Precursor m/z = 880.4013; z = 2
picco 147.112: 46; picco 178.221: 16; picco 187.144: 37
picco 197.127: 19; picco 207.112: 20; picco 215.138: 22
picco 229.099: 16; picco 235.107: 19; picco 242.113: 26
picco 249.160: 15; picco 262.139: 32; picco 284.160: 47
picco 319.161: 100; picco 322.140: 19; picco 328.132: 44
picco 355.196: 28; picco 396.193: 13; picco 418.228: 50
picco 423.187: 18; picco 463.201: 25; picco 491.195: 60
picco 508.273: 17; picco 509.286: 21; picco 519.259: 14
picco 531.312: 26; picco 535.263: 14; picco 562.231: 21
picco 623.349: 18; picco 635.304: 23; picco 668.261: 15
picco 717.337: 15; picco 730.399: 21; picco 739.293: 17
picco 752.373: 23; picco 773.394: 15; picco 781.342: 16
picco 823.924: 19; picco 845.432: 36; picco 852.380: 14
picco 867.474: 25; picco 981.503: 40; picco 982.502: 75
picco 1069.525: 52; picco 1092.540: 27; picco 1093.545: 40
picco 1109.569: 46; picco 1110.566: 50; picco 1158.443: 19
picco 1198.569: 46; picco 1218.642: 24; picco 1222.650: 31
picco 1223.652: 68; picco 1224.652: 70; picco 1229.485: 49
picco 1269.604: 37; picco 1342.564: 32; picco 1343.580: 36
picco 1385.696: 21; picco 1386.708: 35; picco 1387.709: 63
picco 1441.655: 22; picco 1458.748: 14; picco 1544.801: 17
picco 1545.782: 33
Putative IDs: {"C[+39.9949]IAYAESHDQALVGDK": "likely, 70%"}
Measured neutral mass: 1758.788 Da
Peak annotations: 319.161: y3, 982.502: y9, 491.195: b4, 1069.525: y10, 418.228: y4, 1229.485: b11, 147.112: y1, 1198.569: y11, 328.132: b3, 1269.604: y12, 845.432: y8, 262.139: y2, 1342.564: b12, 531.312: y5, 463.201: a4, 635.304: y12²⁺, 730.399: y7, 562.231: b5, 207.112: internal AY-CO, 235.107: internal AY, 1158.443: b10, 229.099: a2, 535.263: y10²⁺

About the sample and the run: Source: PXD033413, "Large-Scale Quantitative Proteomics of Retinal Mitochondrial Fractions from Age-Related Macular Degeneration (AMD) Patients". Species of origin: Homo sapiens. Experimental condition: material: retinal pigment epithelium, organelle-enriched fraction; clinical group: no AMD (Minnesota Grading System stage 1). The proteins underwent trypsin digestion. The experiment used Orbitrap Fusion Lumos as its mass spectrometer.